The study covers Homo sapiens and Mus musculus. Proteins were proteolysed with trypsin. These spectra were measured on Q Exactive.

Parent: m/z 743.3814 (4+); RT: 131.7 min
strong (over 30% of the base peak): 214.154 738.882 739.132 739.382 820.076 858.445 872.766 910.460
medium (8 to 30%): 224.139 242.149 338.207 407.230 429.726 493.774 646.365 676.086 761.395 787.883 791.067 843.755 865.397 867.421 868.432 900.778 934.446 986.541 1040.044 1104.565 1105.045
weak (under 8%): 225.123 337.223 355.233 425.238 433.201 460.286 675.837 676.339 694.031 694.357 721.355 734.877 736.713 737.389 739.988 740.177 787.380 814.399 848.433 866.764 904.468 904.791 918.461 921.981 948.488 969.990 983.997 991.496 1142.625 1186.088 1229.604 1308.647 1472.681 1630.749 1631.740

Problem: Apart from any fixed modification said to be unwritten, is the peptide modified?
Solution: Nope.

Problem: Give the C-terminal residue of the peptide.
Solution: That is arginine (R).

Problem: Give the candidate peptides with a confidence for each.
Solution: QLLSASYEFQREFTQGVKPDWTIAR - secure, 99%

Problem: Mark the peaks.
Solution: 214.154 a2 | 224.139 b2-H2O | 225.123 b2-NH3 | 242.149 b2 | 337.223 b3-H2O | 338.207 b3-NH3 | 355.233 b3 | 425.238 b4-NH3 | 429.726 y7 2+ | 460.286 y4 | 493.774 y8 2+ | 646.365 y5 | 736.713 y18 3+ | 738.882 parent-H2O 4+ | 739.132 parent-NH3 4+ | 739.382 parent-NH3 4+ M+1 | 761.395 y6 | 791.067 y19 3+ | 820.076 y20 3+ | 843.755 y21 3+ | 858.445 y7 | 872.766 y22 3+ | 910.460 y23 3+ | 934.446 b16-H2O 2+ | 983.997 b17-H2O 2+ | 986.541 y8 | 1040.044 y17 2+ | 1104.565 y18 2+ | 1142.625 y10 | 1186.088 y19 2+ | 1229.604 y20 2+ | 1308.647 y22 2+

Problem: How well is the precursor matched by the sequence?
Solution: Calculated m/z 743.3832 implies an error of -2.4 ppm.

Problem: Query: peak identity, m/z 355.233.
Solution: The signal at m/z 355.233 is annotated b3: the first 3 residues (QLL), charge 1+.

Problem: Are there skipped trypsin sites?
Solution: 1; cleavage was missed after R11.